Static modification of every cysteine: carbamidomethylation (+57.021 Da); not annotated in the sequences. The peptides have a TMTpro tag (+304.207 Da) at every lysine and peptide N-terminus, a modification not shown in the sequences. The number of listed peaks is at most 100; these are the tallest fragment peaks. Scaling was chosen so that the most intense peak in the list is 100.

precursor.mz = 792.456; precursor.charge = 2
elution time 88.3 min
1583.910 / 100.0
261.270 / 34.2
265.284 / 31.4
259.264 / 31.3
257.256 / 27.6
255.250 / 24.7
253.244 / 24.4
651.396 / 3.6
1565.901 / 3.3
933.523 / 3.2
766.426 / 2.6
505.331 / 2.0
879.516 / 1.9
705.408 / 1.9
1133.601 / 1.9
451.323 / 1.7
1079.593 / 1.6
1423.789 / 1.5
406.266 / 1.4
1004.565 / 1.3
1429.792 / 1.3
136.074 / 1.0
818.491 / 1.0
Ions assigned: b1 (406.266); y1 (451.323); b2 (505.331); y3 (651.396); b4 (705.408); y4 (766.426); b5 (818.491); y5 (879.516); b6 (933.523); b7 (1004.565); y7 (1079.593); b8 (1133.601); p (1583.910)
Call: TVAELDAEK, 0.90
Modified residues: only the fixed ones
Chemical formula: C57[13C]14H120N12[15N]4O23
Calculated monoisotopic mass: 1582.9063 Da
Explained intensity: 41%
Bonds covered: 7 of 8
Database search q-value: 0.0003
Taxon: Cricetulus griseus
Precursor neutral mass: 1582.897 Da
Stretches of unproven order: A3-E4

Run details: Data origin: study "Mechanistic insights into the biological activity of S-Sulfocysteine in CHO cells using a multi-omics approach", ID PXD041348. Taxon: Cricetulus griseus. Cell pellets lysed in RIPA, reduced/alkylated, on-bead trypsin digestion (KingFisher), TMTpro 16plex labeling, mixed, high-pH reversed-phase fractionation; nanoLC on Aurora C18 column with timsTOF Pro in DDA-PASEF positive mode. Sample conditions: run type: fraction series; strain: CHO-K1 GS; material: cells; extract: tryptic peptides, high pH reversed-phase fraction; fraction: fraction 1. Protein digestion was performed with trypsin. The mass spectrometer used for acquisition was timsTOF Pro.